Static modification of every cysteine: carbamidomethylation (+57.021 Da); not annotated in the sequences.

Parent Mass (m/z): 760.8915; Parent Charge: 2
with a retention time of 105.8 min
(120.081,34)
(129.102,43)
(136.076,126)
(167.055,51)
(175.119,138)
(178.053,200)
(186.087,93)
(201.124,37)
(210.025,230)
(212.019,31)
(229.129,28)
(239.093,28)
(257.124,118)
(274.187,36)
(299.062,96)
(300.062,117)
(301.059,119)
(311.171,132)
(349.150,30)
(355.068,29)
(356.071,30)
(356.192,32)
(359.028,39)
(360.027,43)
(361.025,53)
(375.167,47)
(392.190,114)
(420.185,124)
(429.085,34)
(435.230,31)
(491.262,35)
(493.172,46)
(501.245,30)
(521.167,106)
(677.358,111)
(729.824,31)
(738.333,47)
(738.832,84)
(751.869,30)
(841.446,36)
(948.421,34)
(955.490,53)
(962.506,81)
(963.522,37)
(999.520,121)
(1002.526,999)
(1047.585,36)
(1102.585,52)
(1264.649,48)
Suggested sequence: AGGAYVPLDIEYPR [0.99]
Formula: C70H105N17O21
Precursor error: +0.9 ppm
Backbone bonds with an ion: 7 of 13
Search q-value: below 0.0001
Residues whose order the peaks leave open: A1-G3, P7-D9, I10-E11, Y12-P13
Fragment matches:
136.076  imm. Y
175.119  y1+
186.087  b3+
229.129  a4+
257.124  b4+
349.150  int(GGAY)
392.190  a5+
420.185  b5+
435.230  y3+
501.245  b6-H2O+
677.358  y5+
1002.526  y8+
1264.649  y10+

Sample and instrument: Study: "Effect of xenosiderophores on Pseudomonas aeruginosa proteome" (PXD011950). The analysed material came from Pseudomonas aeruginosa PAO1. Sample conditions: strain: PAO1; material: cell lysate; medium: iron-starvation medium. The proteins had been digested by trypsin. For these measurements the instrument was Q Exactive.